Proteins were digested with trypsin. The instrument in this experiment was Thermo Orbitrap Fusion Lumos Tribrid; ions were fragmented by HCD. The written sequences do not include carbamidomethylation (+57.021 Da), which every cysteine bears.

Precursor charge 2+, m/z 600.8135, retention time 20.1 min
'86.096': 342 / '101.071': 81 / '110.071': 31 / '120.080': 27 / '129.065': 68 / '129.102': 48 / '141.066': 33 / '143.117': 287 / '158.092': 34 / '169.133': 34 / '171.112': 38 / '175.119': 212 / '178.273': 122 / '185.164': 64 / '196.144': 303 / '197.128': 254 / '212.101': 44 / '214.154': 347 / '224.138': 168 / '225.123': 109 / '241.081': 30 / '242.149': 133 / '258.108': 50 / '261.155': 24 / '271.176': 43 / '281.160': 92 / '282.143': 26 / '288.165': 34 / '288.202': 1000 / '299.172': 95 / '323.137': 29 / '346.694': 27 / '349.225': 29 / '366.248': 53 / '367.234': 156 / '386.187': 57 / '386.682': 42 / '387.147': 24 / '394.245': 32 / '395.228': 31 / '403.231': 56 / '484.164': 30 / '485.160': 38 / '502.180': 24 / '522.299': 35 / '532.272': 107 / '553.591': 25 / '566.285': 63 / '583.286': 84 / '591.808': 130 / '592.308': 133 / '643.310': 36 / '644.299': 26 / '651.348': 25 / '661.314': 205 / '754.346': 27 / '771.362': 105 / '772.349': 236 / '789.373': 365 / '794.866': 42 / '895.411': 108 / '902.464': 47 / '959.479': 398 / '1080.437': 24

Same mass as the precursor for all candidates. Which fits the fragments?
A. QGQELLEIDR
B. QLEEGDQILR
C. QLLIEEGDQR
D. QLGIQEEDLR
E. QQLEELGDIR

QLGIQEEDLR (D). The matched b and y ions number 3 for A, 4 for B, 3 for C, 10 for D and 3 for E.

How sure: very high, 99%
Explained peaks: immonium L/I at 86.096 | a1 at 101.071 | LG-CO internal at 143.117 | y1-NH3 at 158.092 | LG internal at 171.112 | y1 at 175.119 | a2 at 214.154 | b2-H2O at 224.138 | b2-NH3 at 225.123 | b2 at 242.149 | QE internal at 258.108 | a3 at 271.176 | b3-H2O at 281.160 | b3-NH3 at 282.143 | y2 at 288.202 | b3 at 299.172 | y6-H2O++ at 386.187 | b4-H2O at 394.245 | b4-NH3 at 395.228 | y3 at 403.231 | QEED internal at 502.180 | b5-H2O at 522.299 | y4 at 532.272 | prec-H2O++ at 591.808 | prec-H2O++ isotope at 592.308 | y5-H2O at 643.310 | b6-H2O at 651.348 | y5 at 661.314 | y6-H2O at 771.362 | y6-NH3 at 772.349 | y6 at 789.373 | b8-H2O at 895.411 | y7 at 902.464 | y8 at 959.479